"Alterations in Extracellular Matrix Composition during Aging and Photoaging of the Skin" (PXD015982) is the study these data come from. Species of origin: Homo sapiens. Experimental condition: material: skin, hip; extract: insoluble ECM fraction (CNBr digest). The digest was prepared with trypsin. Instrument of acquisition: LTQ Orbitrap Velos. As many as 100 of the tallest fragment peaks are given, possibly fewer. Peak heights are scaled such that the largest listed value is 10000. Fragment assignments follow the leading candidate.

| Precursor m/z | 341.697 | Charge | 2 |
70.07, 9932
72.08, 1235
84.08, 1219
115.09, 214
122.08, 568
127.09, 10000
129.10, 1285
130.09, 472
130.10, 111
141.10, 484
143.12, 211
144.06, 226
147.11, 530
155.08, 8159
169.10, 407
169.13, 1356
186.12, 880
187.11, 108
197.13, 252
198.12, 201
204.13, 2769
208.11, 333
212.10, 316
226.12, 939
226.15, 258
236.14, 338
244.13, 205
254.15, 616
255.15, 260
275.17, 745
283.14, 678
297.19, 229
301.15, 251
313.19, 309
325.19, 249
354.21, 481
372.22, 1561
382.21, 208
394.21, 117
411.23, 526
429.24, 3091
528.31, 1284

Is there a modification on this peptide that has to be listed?
None.

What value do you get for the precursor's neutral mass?
681.379 Da = 2 × (m/z − 1.00728).

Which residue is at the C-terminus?
It is lysine (K).

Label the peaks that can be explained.
147.11 y1, 204.13 y2, 275.17 y3, 372.22 y4, 429.24 y5, 528.31 y6, 313.19 y7^2, 155.08 b2, 254.15 b3, 129.10 y1-H2O, 130.09 y1-NH3, 186.12 y2-H2O, 187.11 y2-NH3, 354.21 y4-H2O, 236.14 b3-H2O, 127.09 a2, 226.15 a3, 141.10 internal PA-CO, 169.10 internal PA, 169.13 internal PV-CO, 197.13 internal PV, 226.12 internal GPA, 283.14 internal GPAG, 325.19 internal VGPA, 70.07 imm P, 72.08 imm V, 84.08 imm K-NH3

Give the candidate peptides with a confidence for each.
GPVGPAGK
Certainty: high, 99%

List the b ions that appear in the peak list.
b2 and b3.

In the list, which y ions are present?
y1, y2, y3, y4, y5, y6 and y7.